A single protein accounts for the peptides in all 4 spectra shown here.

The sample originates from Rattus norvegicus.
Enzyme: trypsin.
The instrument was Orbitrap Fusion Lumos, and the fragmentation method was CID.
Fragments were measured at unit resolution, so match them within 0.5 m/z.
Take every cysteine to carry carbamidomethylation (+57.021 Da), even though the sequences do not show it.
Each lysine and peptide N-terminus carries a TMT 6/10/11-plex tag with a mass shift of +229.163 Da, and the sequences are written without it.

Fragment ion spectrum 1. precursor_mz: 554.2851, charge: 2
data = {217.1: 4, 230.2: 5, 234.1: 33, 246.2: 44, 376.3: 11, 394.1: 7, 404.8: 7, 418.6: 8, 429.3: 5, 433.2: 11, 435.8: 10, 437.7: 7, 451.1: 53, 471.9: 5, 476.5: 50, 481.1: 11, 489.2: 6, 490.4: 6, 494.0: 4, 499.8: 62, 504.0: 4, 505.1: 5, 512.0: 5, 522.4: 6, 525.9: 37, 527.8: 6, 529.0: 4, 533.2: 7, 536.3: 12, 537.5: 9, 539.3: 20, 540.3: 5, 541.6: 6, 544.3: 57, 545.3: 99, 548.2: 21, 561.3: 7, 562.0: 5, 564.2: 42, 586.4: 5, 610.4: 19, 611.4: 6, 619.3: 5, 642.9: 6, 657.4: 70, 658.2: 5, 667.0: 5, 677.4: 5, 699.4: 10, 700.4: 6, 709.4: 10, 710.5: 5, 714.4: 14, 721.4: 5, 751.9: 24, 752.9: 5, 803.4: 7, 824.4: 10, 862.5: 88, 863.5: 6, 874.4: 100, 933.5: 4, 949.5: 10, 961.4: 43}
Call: NSILGCSQ [confident, 99%]
Annotation: y2-NH3 at 217.1 | y2 at 234.1 | y3 at 394.1 | y4-H2O at 433.2 | y4 at 451.1 | b3 at 544.3 | precursor-H2O++ at 545.3 | y5 at 564.2 | b4 at 657.4 | b4 isotope at 658.2 | y6 at 677.4 | b5 at 714.4 | b6 at 874.4 | a7 at 933.5 | b7 at 961.4

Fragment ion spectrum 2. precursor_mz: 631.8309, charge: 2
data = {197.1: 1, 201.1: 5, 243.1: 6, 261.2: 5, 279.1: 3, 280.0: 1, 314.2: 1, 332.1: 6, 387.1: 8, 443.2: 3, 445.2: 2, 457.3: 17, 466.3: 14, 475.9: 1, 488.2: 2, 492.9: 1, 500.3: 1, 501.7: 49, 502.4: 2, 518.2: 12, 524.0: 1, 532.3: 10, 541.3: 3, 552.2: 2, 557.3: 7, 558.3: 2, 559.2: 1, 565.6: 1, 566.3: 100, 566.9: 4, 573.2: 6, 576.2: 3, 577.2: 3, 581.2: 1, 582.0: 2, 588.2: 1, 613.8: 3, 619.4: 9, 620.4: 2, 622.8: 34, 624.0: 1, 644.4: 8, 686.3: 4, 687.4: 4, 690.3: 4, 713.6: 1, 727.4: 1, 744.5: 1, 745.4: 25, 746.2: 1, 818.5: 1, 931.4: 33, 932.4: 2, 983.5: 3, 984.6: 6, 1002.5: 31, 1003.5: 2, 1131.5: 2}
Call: SGAQATWAEL [confident, 99%]
Annotation: y2-H2O at 243.1 | y2 at 261.2 | y3 at 332.1 | y4 at 518.2 | b4 at 573.2 | y5 at 619.4 | y5 isotope at 620.4 | precursor-H2O++ at 622.8 | b5 at 644.4 | y6 at 690.3 | b6-H2O at 727.4 | b6 at 745.4 | b7 at 931.4 | b7 isotope at 932.4 | b8-H2O at 984.6 | b8 at 1002.5 | b8 isotope at 1003.5 | b9 at 1131.5

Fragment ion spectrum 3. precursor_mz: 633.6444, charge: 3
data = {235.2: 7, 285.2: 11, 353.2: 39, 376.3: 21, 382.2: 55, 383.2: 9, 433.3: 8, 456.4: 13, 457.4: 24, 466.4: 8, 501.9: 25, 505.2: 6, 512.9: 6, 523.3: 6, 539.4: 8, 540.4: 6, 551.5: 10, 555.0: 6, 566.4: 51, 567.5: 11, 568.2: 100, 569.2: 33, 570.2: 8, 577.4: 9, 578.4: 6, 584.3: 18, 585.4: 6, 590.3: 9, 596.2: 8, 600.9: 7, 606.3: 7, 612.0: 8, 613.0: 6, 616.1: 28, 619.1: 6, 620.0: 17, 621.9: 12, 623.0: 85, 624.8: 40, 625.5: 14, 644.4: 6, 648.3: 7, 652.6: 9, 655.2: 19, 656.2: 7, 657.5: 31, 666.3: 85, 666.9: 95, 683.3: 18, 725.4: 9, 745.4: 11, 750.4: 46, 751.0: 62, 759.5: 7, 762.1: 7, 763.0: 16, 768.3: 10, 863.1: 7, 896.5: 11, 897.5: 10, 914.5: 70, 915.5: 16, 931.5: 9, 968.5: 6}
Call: SGAQATWAELSWPHE [confident, 99%]
Annotation: y2 at 285.2 | y3 at 382.2 | y3 isotope at 383.2 | b7-H2O++ at 457.4 | b7++ at 466.4 | b8++ at 501.9 | b9++ at 566.4 | y4 at 568.2 | y4 isotope at 569.2 | b10++ at 623.0 | b5 at 644.4 | y5 at 655.2 | y5 isotope at 656.2 | b11-H2O++ at 657.5 | b11++ at 666.3 | b6 at 745.4 | b12-H2O++ or y6-H2O at 750.4 | b12++ at 759.5 | y6 at 768.3 | b7 at 931.5 | y8 at 968.5

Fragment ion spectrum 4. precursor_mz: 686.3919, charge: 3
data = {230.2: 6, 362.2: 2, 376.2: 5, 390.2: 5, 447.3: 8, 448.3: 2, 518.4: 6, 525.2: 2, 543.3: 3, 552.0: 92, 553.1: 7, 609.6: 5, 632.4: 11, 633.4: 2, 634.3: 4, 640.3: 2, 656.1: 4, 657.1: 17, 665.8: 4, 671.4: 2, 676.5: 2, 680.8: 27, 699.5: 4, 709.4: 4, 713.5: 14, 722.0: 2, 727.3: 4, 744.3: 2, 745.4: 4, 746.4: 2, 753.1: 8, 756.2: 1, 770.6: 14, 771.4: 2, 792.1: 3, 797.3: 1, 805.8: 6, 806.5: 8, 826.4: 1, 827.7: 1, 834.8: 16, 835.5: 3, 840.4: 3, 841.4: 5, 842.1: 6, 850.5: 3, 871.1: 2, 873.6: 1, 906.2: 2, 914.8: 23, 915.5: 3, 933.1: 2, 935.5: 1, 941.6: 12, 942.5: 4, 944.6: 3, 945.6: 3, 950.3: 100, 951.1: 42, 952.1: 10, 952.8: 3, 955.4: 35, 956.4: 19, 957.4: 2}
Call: CYSSIDKLNAAK [confident, 99%]
Annotation: y1 at 376.2 | b1 at 390.2 | y2 at 447.3 | y2 isotope at 448.3 | y3 at 518.4 | y6++ at 552.0 | y7++ at 609.6 | y4 at 632.4 | y4 isotope at 633.4 | b3 at 640.3 | b7++ or y8-H2O++ at 657.1 | b8++ at 713.5 | b4 at 727.3 | y5 at 745.4 | y5 isotope at 746.4 | y10++ at 753.1 | b9++ at 770.6 | b10++ at 805.8 | y11++ at 834.8 | b5 at 840.4 | b11++ at 841.4 | b6 at 955.4 | b6 isotope at 956.4

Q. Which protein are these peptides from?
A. Hemopexin (Hpx, P20059).

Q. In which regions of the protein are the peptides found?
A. SGAQATWAEL (385-394), SGAQATWAELSWPHE (385-399), CYSSIDKLNAAK (433-444), NSILGCSQ (453-460).

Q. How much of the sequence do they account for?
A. 8% of the protein: 35 of 460 residues.